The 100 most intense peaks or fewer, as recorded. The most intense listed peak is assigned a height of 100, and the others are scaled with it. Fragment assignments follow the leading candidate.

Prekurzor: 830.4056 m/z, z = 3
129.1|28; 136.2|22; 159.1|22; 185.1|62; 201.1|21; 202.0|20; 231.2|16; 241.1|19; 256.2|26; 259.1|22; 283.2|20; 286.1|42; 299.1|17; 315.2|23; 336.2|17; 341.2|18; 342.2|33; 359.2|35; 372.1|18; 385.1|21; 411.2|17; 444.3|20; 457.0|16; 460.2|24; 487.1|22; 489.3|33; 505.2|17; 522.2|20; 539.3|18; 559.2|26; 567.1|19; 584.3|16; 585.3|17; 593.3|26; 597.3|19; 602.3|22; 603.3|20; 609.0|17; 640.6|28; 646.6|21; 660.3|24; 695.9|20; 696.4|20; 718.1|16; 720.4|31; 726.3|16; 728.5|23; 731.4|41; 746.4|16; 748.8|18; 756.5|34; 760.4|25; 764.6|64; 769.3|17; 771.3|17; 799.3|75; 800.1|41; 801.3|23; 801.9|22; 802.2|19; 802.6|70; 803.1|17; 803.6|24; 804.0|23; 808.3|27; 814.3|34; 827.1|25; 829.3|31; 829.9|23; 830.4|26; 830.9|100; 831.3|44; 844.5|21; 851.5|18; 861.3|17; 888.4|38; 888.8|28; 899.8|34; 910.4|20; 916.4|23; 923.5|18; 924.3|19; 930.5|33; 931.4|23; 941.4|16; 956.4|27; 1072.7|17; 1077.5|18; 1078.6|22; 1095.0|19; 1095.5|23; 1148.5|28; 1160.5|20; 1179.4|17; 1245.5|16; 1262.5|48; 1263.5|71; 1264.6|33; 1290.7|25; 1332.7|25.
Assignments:
- y1-H2O, 129.1
- b2, 231.2
- y4-NH3, 372.1
- y5, 460.2
- b4, 489.3
- y6, 559.2
- b5-H2O, 584.3
- b5, 602.3
- y13++, 695.9
- b14-H2O++, 746.4
- y15++, 801.9
- y17++, 888.4
- y12, 1262.5
Matches:
* ETEELLGDLVKPGQTC(+57.02)C(+57.02)VAQGGK (prob. 90%)
Mods: carbamidomethylation on C16 and carbamidomethylation on C17; Elemental formula: C103H173N29O38S2; Share of listed intensity explained: 12%; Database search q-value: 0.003; From protein: GTPase Obg (obg, Q10XA1); Location: 100-122; Taxon: Trichodesmium erythraeum

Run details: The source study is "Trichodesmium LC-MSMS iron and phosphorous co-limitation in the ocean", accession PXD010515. This sample is of Trichodesmium erythraeum IMS101 origin. Sample details: strain: IMS101. Protease used: trypsin. Recorded on Orbitrap Fusion. Fragment m/z values are accurate only to about 0.5.